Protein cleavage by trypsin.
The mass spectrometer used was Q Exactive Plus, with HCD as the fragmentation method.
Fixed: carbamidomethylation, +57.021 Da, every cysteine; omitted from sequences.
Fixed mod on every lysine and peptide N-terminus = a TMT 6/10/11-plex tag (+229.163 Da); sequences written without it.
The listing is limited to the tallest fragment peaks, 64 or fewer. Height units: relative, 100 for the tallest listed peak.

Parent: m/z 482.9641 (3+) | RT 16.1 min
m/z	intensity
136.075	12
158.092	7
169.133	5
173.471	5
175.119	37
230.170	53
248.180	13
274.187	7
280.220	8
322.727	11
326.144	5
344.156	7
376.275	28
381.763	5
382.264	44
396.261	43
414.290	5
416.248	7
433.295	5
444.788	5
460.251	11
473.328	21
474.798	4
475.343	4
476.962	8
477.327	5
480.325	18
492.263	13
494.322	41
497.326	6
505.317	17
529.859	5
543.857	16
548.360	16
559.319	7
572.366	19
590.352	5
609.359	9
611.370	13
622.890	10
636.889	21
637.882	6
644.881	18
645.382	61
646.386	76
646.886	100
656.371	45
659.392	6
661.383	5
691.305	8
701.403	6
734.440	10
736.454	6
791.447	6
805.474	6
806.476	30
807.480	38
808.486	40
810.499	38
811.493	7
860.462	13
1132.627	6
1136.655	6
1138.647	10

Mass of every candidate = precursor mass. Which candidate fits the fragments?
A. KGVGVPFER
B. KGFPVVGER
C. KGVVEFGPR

The answer is B. The b and y ions that match come to 5 for A, 12 for B and 4 for C.

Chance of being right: 99%
Annotation: 158.092 is y1-NH3 | 175.119 is y1 | 230.170 is intact tag | 322.727 is b2++ | 344.156 is y3-NH3 | 396.261 is b3++ | 444.788 is b4++ | 460.251 is y4 | 476.962 is precursor-H2O+++ | 494.322 is b5++ | 543.857 is b6++ | 559.319 is y5 | 572.366 is b7++ | 636.889 is b8++ | 656.371 is y6 | 860.462 is y8